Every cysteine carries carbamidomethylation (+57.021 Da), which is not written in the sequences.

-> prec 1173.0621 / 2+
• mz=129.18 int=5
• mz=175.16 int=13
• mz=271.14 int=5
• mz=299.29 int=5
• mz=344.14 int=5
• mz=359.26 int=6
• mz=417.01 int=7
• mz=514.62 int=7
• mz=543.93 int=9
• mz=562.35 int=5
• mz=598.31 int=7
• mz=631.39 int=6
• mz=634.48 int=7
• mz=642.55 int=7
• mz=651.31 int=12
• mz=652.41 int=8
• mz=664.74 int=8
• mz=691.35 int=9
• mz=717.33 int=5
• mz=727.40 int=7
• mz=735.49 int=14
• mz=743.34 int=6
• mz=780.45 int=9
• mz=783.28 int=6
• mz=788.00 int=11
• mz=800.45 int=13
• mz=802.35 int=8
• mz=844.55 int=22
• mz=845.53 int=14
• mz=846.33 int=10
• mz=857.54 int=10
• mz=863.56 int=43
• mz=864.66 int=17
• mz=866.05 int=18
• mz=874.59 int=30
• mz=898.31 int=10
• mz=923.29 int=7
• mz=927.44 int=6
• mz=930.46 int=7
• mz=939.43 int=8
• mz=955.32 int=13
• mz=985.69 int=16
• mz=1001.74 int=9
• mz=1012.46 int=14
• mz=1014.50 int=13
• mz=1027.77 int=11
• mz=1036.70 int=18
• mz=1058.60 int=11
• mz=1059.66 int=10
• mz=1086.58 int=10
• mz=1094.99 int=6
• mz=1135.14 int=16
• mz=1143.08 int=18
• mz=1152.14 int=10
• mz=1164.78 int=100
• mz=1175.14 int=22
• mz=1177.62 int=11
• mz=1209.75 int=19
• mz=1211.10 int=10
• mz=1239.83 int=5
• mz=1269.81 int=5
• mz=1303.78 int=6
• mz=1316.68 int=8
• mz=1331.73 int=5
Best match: VGLQAEHYNRYPHEFSGGQR - 99%
Mods: none | Formula: C103H149N33O31 | Calculated mass: 2344.1097 Da | Mass error: -0.0 ppm | Bonds covered: 9 of 19 | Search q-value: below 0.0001 | Neutral mass: 2344.110 Da | Order taken from the database: V1-G2, L3-E6, Y8-N9, P12-H13, F15-Q19
Peak labels: {"y1+": 175.16, "y6+": 651.31, "y7+": 780.45, "y9+": 1014.50, "y10+": 1177.62, "y14++": 874.59, "y18++": 1094.99, "b6+": 598.31, "b7+": 735.49, "b9+": 1012.46, "b11+": 1331.73, "y11-NH3+": 1316.68, "b7-H2O+": 717.33, "a2+": 129.18, "a11+": 1303.78}

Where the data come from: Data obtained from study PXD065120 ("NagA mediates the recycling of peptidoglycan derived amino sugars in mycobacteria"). Source organism: Mycolicibacterium smegmatis. Protease used: trypsin. Acquisition was done on Orbitrap Fusion. Fragments were measured at unit resolution, so match them within 0.5 m/z.